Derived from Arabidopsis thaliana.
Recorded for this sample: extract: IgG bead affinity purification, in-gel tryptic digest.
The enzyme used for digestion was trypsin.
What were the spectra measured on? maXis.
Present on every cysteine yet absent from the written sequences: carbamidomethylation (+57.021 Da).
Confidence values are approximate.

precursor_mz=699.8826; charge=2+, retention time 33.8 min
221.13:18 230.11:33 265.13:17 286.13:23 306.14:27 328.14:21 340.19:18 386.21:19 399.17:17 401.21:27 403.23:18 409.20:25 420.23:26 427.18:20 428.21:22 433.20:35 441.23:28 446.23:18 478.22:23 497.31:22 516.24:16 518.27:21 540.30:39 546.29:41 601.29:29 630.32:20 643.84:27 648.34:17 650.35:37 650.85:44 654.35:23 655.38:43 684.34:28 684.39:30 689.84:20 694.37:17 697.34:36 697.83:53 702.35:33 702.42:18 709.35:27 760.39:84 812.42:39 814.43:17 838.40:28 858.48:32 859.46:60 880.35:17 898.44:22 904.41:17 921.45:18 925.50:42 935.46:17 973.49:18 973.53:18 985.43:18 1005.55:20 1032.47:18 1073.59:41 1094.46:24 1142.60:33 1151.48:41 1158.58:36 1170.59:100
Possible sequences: {"VPETLVSSGKPER": 0.85}
PTMs: none | Molecular formula: C60H103N17O21 | Calculated monoisotopic mass: 1397.7514 Da | Error: -0.6 ppm | Share of listed intensity explained: 19% | Backbone bonds with an ion: 5 of 12 | Observed mass: 1397.751 Da | Stretches of unproven order: P2-E3, T4-L5, S7-K10, P11-R13
Peak identities: 401.21: y3, 760.39: y7, 859.46: y8, 1073.59: y10, 650.35: y12++, 540.30: b5, 409.20: b4-H2O, 650.85: y12++ iso1